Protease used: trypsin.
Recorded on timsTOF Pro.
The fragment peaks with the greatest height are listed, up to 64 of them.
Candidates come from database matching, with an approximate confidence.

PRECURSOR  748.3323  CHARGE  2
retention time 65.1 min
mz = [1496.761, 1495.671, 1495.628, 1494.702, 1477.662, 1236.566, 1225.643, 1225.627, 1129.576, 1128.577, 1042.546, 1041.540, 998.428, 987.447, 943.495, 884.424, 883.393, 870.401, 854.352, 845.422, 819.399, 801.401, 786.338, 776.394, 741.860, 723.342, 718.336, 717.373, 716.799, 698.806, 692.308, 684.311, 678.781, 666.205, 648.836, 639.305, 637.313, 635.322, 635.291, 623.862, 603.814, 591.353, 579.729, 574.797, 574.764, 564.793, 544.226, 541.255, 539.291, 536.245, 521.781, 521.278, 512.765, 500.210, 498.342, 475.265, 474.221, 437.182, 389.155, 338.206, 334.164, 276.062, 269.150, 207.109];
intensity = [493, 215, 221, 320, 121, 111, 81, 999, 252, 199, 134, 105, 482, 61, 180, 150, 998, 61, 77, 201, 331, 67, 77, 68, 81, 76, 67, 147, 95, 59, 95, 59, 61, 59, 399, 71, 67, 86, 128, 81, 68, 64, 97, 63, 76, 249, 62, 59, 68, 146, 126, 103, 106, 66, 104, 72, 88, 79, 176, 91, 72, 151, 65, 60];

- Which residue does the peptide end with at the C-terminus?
  R, arginine.

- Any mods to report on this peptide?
  Reportable modification: yes; cyclisation to pyroglutamate on the N-terminus, carbamidomethylation on C4 and oxidation on M10.

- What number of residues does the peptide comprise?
  12 amino acid residues.

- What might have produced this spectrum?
  [-17.0265]-QLIC[+57.0215]DPSYVM[+15.9949]DR
How sure: 99%
Other contenders: none

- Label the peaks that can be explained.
  207.109 b(2)-H2O+, 338.206 b(3)+, 437.182 y(3)+, 536.245 y(4)+, 579.729 y(9)++, 684.311 y(11)-NH3++, 692.308 b(6)-H2O+, 786.338 y(6)+, 819.399 y(7)-CH4SO+, 883.393 y(7)+, 998.428 y(8)+

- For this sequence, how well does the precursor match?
  We calculate m/z 748.3314, so the error is +1.2 ppm.

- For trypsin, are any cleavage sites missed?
  Missed cleavages: none.

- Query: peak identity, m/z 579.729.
  At m/z 579.729 the ion is y(9)++, which denotes the last 9 residues (CDPSYVMDR), charge 2+.

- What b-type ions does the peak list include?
  b3.